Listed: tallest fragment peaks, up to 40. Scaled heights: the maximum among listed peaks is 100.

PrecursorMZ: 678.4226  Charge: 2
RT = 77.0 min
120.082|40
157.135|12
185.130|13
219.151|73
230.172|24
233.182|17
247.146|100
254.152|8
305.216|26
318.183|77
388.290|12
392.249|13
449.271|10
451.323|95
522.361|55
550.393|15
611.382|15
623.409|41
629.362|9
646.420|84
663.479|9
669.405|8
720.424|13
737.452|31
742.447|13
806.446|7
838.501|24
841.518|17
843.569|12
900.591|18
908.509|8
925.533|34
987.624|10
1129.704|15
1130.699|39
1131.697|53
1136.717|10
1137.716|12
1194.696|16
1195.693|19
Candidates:
#1 [+304.2071]-SGPM[+15.9949]LVK[+304.2071] | high
Protein match: Myocardin-related transcription factor B (Mrtfb, P59759)
Protein's organism: Mus musculus
Precursor neutral mass: 1354.831 Da
Order taken from the database: P3-M4
Fragment assignments:
| m/z | ion |
|---|---|
| 305.22 | cleaved tag |
| 392.25 | b1 |
| 449.27 | b2 |
| 451.32 | y1 |
| 550.39 | y2 |
| 629.36 | b4-CH4SO |
| 646.42 | precursor-CH4SO^2 |
| 663.48 | y3 |
| 742.45 | b5-CH4SO |
| 806.45 | b5 |
| 841.52 | b6-CH4SO |
| 843.57 | y5-CH4SO |
| 900.59 | y6-CH4SO |

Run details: The analysed material came from Mus musculus. Recorded for this sample: run type: fraction series; material: hippocampus; fraction: 6. Protease used: trypsin. Which instrument and fragmentation? Orbitrap Exploris 480 and HCD.